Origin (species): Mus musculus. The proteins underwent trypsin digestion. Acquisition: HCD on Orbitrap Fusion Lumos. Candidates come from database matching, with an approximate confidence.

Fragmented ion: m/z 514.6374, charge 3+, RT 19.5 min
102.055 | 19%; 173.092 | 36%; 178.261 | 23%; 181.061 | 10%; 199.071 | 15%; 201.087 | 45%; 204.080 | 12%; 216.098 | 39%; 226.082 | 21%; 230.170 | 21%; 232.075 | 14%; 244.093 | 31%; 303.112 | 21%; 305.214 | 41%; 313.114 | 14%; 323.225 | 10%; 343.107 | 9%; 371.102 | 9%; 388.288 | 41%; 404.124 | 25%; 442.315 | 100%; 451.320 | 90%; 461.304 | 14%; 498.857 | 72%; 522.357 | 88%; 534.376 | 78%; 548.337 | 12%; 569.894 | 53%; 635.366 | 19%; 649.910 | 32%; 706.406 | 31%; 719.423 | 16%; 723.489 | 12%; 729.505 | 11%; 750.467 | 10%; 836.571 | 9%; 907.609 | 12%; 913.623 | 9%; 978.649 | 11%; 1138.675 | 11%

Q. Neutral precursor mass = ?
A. 1540.890 Da, i.e. (m/z − 1.00728) × 3.

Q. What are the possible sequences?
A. NEC(cam)AAIK(tmtpro)K(tmtpro) (confidence 99%)

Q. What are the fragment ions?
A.
- y1, 451.320
- y2++, 442.315
- y3++, 498.857
- y4++, 534.376
- y5++, 569.894
- y6++, 649.910
- b2, 244.093
- b3, 404.124
- b2-H2O, 226.082
- a2, 216.098
- internal-C(cam)A-CO, 204.080
- internal-C(cam)A, 232.075
- internal-C(cam)AA, 303.112
- imm(E), 102.055
- whole tag, 305.214

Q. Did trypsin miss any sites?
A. The chain stayed uncut after K7, which makes 1.

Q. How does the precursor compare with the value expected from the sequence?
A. m/z (calc) = 514.6370; error = +0.7 ppm.

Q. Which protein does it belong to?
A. Histone-lysine N-methyltransferase Smyd1 (Smyd1, P97443), residues 88 to 95.